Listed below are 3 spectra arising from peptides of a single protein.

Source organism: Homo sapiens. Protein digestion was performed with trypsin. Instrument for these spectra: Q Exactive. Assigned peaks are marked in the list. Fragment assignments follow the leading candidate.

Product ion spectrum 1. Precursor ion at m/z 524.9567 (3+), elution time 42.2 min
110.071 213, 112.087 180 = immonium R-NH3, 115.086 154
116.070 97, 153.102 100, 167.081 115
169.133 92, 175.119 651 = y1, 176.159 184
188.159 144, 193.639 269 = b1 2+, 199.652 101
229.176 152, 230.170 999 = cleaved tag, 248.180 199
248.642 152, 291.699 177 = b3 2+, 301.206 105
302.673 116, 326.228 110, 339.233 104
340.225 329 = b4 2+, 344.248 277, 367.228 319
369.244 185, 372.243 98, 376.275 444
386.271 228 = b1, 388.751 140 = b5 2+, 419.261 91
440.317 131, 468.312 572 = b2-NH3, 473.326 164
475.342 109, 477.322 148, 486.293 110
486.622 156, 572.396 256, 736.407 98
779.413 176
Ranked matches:
1) [TMT6plex]-RVPPPALS[Phospho]RDR: 0.99

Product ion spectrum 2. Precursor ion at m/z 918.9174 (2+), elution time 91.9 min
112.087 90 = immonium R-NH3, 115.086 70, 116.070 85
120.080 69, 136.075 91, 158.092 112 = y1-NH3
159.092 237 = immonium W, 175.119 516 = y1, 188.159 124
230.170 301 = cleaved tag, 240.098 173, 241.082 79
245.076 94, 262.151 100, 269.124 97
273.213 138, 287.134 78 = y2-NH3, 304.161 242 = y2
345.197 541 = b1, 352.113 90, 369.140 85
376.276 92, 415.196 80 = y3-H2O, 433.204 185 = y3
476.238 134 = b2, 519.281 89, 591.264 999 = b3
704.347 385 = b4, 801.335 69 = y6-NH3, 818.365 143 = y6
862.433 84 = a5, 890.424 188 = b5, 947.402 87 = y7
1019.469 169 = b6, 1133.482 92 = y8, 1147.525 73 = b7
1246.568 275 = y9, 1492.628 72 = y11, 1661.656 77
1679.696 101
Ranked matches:
1) [TMT6plex]-DMDLWEQQEEER: 0.99

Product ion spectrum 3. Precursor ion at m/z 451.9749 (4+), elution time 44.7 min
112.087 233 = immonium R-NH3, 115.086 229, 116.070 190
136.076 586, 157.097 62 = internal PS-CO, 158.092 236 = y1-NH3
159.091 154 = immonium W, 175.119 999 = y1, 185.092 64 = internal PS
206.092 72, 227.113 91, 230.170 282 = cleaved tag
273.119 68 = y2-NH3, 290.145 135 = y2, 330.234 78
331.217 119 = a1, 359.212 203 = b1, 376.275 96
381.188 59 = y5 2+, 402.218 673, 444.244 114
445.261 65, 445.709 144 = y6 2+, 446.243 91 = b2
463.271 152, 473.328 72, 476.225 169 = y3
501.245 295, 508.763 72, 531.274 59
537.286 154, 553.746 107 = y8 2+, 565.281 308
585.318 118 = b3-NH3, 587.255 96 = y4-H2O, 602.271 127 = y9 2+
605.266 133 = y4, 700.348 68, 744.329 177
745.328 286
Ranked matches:
1) [TMT6plex]-ESRPSEEREWDR: 0.99

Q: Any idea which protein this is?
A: Eukaryotic translation initiation factor 3 subunit A (EIF3A, Q14152).

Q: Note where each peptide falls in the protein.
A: DMDLWEQQEEER (721-732), ESRPSEEREWDR (1194-1205), RVPPPALSRDR (1329-1339).

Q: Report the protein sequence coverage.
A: 35 of 1382 residues (3%).